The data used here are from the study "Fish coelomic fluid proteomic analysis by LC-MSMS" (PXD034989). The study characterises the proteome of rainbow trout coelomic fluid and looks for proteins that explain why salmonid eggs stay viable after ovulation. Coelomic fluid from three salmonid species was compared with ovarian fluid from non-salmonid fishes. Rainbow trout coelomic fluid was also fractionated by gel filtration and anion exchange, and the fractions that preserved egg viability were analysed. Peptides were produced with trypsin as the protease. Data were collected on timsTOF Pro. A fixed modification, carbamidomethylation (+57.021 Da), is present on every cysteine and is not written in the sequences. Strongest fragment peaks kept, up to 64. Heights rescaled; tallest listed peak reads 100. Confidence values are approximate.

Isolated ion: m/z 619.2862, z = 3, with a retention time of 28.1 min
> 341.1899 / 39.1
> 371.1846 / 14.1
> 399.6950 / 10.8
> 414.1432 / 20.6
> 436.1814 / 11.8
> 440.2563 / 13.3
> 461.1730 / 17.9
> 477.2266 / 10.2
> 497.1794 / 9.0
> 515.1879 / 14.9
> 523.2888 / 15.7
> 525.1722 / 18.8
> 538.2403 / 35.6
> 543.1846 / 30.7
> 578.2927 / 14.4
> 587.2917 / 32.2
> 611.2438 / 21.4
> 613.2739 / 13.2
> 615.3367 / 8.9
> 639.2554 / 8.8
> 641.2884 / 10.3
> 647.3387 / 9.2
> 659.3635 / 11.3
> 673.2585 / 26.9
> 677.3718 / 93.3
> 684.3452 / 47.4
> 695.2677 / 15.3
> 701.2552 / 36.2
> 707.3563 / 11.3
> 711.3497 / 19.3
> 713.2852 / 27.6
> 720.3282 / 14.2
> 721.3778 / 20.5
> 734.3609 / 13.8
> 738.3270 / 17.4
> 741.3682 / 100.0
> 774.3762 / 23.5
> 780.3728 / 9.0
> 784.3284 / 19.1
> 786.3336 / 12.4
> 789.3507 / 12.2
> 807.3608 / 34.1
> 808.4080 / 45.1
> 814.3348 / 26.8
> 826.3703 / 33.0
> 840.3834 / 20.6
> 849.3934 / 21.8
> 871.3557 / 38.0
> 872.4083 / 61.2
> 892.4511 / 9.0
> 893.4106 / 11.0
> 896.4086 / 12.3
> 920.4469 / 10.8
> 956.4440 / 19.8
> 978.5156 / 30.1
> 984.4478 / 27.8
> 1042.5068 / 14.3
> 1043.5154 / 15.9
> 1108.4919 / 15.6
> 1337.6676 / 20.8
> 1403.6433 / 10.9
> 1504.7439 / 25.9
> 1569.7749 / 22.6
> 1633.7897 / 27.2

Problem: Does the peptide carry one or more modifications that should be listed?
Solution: Yes. To be listed: oxidation on M4 and oxidation on M13.

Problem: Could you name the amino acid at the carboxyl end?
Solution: Lysine (K)

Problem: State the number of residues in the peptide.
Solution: Residue count: 17.

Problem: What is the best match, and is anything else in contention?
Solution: SAEM[Oxidation]EHLGIMGPM[Oxidation]VHGK
Match probability: 0.99

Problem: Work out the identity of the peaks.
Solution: [(741.37, "y7"), (677.37, "y7-CH4SO"), (872.41, "y8"), (684.35, "y6"), (808.41, "y8-CH4SO"), (341.19, "y3"), (871.36, "b8"), (701.26, "b6"), (538.24, "internal PM[Oxidation]VHG"), (807.36, "b8-CH4SO"), (587.29, "y5"), (543.18, "internal EM[Oxidation]EH"), (978.52, "y10-CH4SO"), (984.45, "b9"), (673.26, "a6"), (814.33, "b7"), (849.39, "y15²⁺"), (414.14, "internal M[Oxidation]EH"), (840.38, "y15-H2O²⁺"), (956.44, "a9"), (711.35, "y13²⁺"), (1043.52, "y10 13C"), (578.29, "y11²⁺"), (1042.51, "y10"), (371.18, "y7²⁺"), (440.26, "y4"), (613.27, "parent-H2O³⁺"), (436.18, "b8²⁺"), (920.45, "b9-CH4SO")]

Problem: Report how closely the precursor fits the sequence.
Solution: Calculated m/z: 619.2882; error: -3.2 ppm.

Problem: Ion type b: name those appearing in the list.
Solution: b6, b7, b8 and b9.